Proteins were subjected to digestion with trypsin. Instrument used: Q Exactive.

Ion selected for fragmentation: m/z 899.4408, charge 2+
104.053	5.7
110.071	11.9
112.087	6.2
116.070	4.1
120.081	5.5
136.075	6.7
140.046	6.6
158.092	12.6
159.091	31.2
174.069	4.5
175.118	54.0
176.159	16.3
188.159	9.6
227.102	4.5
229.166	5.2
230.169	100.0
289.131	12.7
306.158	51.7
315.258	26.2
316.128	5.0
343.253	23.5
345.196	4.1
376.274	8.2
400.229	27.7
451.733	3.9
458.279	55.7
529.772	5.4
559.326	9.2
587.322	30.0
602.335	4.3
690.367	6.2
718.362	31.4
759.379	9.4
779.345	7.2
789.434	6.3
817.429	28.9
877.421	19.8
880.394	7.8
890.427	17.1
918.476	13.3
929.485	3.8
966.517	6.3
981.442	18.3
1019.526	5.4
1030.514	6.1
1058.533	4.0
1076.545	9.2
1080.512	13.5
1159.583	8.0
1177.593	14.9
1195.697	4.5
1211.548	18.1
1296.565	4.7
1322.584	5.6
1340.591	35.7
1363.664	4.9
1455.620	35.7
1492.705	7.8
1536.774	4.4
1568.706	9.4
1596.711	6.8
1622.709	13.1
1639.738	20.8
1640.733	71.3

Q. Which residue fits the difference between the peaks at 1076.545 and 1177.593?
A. Observed 101.048, residue mass 101.048, matched to threonine (T).

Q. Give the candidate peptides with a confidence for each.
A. (tmt)-IDEMVTTGTWEMR
Assignment confidence: high, 99%
Competing matches: none close

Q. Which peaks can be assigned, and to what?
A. 175.118 = y1, 306.158 = y2, 779.345 = y6, 880.394 = y7, 981.442 = y8, 1080.512 = y9, 1211.548 = y10, 1340.591 = y11, 1455.620 = y12, 343.253 = b1, 458.279 = b2, 587.322 = b3, 718.362 = b4, 817.429 = b5, 918.476 = b6, 1019.526 = b7, 1076.545 = b8, 1177.593 = b9, 1363.664 = b10, 1492.705 = b11, 158.092 = y1-NH3, 289.131 = y2-NH3, 1322.584 = y11-H2O, 1058.533 = b8-H2O, 1159.583 = b9-H2O, 315.258 = a1, 559.326 = a3, 690.367 = a4, 789.434 = a5, 890.427 = precursor-H2O^2+, 316.128 = int WE, 104.053 = Imm-M, 112.087 = Imm-R-NH3, 159.091 = Imm-W, 230.169 = tag ion